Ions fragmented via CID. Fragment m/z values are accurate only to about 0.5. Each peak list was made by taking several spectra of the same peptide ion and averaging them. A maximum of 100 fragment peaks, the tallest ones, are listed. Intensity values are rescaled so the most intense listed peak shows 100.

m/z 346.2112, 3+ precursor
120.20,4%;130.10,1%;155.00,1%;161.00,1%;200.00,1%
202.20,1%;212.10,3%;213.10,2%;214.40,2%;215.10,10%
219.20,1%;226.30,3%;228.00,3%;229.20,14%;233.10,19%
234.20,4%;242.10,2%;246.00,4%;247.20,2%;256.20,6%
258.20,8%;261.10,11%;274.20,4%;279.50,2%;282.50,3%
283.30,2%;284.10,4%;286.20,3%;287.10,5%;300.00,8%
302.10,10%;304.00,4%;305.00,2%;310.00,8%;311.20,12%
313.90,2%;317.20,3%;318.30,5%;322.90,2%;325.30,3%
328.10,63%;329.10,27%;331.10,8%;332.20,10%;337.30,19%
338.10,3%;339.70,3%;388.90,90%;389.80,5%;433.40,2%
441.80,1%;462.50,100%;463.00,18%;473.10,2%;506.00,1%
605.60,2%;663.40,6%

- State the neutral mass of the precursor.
  The calculation (m/z − 1.00728) × 3 returns 1035.612 Da.

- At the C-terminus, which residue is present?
  K, lysine.

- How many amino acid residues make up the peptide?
  It contains 9 residues.

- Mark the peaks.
  120.20 (F immonium), 233.10 (a2), 261.10 (b2), 331.10 (y3), 332.20 (y6++), 388.90 (y7++), 462.50 (y8++), 663.40 (y6)

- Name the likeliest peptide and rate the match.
  IFLGFKPSK (99%)